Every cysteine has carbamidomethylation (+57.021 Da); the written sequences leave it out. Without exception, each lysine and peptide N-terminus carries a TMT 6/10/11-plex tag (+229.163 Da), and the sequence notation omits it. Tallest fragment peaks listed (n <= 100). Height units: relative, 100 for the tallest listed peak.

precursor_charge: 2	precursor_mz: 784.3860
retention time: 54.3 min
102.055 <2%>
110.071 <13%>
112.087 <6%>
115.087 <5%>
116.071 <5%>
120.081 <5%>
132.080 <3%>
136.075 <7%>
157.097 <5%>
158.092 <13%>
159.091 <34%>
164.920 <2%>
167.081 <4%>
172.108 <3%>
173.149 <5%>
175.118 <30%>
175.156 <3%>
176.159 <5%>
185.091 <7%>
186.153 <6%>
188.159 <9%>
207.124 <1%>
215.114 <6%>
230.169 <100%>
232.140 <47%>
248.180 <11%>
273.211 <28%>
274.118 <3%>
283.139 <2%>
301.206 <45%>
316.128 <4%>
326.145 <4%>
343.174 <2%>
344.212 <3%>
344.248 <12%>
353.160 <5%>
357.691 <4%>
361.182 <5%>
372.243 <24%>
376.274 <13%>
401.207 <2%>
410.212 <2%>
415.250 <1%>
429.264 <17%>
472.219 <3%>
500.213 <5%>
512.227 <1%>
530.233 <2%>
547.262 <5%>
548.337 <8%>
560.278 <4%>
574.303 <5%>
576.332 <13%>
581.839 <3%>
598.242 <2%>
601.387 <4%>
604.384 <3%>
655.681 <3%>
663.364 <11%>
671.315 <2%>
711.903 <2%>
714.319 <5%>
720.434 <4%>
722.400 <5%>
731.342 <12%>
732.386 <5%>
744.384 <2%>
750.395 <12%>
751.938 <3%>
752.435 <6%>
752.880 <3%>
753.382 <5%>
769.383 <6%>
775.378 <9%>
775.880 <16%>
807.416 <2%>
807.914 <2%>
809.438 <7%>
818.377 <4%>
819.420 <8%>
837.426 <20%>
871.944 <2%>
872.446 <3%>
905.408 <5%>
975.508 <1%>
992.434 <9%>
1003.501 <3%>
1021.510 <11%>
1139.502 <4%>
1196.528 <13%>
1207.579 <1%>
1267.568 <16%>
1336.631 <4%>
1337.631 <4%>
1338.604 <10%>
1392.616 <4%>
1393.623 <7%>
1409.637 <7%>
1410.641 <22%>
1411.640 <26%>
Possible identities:
#1 AAGFSSSPSWEGR (99%)
Chemical formula: C66[13C]4H103N18[15N]O22
Bonds covered: 11 of 12
From protein: ATP-dependent RNA helicase DHX29 (Dhx29, Q6PGC1)
Organism: Mus musculus
Measured neutral mass: 1566.757 Da
Peak assignments: immonium E = 102.06 | immonium R-NH3 = 112.09 | immonium F = 120.08 | internal SP-CO = 157.10 | y1-NH3 = 158.09 | immonium W = 159.09 | internal SP-H2O = 167.08 | y1 = 175.12 | internal SP = 185.09 | y2-NH3 = 215.11 | cleaved tag = 230.17 | y2 = 232.14 | a1 = 273.21 | internal SW = 274.12 | b1 = 301.21 | internal WE = 316.13 | y3-H2O = 343.17 | a2 = 344.25 | y3 = 361.18 | b2 = 372.24 | b3 = 429.26 | internal PSWE = 500.21 | y4-NH3 = 530.23 | y4 = 547.26 | a4 = 548.34 | b4 = 576.33 | b5 = 663.36 | y6-NH3 = 714.32 | a6 = 722.40 | y6 = 731.34 | b6-H2O = 732.39 | b6 = 750.40 | prec-H2O++ = 775.38 | prec-NH3++ = 775.88 | a7 = 809.44 | y7 = 818.38 | b7-H2O = 819.42 | b7 = 837.43 | y8 = 905.41 | y9 = 992.43 | b9-H2O = 1003.50 | b9 = 1021.51 | y10 = 1139.50 | y11 = 1196.53 | b10 = 1207.58 | y12 = 1267.57 | b11 = 1336.63 | b11 M+1 = 1337.63

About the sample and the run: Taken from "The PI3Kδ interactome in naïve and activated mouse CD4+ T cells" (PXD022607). The specimen is from Mus musculus. Sample conditions: material: CD4+ T cell blasts; extract: streptavidin affinity purification; mixed: p110δ-AviTag vs control pull-down, unstimulated vs TCR-stimulated. Proteins were cut into peptides with trypsin. The mass spectrometer used was Q Exactive Plus, with HCD as the fragmentation method.